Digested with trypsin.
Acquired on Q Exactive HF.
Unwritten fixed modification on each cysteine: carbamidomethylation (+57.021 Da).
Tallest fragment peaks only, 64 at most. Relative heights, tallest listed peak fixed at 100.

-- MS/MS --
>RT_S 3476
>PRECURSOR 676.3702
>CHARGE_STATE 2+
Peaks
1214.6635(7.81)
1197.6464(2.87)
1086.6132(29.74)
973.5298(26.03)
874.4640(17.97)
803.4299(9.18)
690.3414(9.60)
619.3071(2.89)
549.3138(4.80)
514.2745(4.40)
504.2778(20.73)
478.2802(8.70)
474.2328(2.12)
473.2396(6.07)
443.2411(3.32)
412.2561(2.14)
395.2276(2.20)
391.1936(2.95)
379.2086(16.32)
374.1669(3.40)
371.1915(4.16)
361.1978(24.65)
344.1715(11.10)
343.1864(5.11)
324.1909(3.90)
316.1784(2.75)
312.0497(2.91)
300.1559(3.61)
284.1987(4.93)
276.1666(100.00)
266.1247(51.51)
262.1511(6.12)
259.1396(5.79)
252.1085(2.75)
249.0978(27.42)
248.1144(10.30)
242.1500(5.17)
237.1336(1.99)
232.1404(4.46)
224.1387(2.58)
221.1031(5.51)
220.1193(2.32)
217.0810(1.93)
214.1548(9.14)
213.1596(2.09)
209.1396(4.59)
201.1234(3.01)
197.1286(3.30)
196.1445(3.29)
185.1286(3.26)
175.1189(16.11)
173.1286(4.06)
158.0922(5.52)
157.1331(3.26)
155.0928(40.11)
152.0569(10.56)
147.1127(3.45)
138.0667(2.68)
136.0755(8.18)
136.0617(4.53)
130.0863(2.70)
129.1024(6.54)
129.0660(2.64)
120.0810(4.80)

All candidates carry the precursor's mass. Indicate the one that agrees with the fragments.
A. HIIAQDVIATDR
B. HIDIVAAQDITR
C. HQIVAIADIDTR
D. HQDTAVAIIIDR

C = HQIVAIADIDTR.

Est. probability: 0.99
Fragment ions: {"175.1189": "y1 +R", "276.1666": "y2 +T", "391.1936": "y3 +D", "504.2778": "y4 +I", "619.3071": "y5 +D", "690.3414": "y6 +A", "803.4299": "y7 +I", "874.4640": "y8 +A", "973.5298": "y9 +V", "1086.6132": "y10 +I", "1214.6635": "y11 +Q", "266.1247": "b2 +HQ", "379.2086": "b3 +I", "478.2802": "b4 +V", "549.3138": "b5 +A", "158.0922": "y1-NH3", "259.1396": "y2-NH3", "374.1669": "y3-NH3", "1197.6464": "y11-NH3", "248.1144": "b2-H2O", "249.0978": "b2-NH3", "361.1978": "b3-H2O", "157.1331": "int AI-CO", "185.1286": "int AI", "213.1596": "int IV", "214.1548": "int QI-CO", "217.0810": "int DT", "242.1500": "int QI", "284.1987": "int IVA", "300.1559": "int IAD", "371.1915": "int AIAD", "412.2561": "int QIVA"}